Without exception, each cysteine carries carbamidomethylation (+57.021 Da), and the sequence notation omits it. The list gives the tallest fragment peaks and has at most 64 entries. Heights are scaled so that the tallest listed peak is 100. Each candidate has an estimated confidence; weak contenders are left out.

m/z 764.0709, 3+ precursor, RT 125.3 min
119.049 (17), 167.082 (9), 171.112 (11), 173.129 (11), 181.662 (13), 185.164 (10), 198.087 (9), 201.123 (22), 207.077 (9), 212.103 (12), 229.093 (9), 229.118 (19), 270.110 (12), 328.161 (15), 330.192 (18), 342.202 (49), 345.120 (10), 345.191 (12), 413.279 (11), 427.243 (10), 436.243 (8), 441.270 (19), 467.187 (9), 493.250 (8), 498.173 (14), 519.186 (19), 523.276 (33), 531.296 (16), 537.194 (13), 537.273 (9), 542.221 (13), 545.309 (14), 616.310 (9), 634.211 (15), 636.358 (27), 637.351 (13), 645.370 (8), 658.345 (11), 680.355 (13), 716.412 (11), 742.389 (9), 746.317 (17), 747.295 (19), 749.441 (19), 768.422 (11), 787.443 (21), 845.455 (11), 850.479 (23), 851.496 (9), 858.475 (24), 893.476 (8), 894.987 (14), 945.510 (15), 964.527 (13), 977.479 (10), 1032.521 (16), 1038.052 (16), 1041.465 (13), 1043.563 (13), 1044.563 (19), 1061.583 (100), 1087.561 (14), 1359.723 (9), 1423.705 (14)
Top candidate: LDIVVNNVGGTM(ox)PNTLLSTSTK [confident]
PTMs: oxidation on M12
Calculated monoisotopic mass: 2289.1886 Da
Bond coverage: 12 of 21
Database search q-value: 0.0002
Species: Mycobacterium tuberculosis
Neutral mass: 2289.191 Da
Residues the ladder does not order: L1-D2, V5-N7, G9-M12, T19-K22
Fragment assignments:
m/z 201.123: a2
m/z 212.103: internal-PN
m/z 229.093: internal-NN
m/z 229.118: b2
m/z 328.161: internal-VNN
m/z 342.202: b3
m/z 413.279: a4
m/z 436.243: y4
m/z 441.270: b4
m/z 523.276: y5
m/z 531.296: y10 2+
m/z 636.358: y6
m/z 637.351: b6-NH3
m/z 749.441: y7
m/z 768.422: b7
m/z 850.479: y8
m/z 964.527: y9
m/z 1043.563: y10-H2O
m/z 1044.563: y10-NH3
m/z 1061.583: y10
m/z 1423.705: y14

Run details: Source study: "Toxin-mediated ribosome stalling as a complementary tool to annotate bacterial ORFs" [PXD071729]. The material is from Mycobacterium tuberculosis H37Rv. The sample was digested using trypsin. What were the spectra measured on? Orbitrap Eclipse.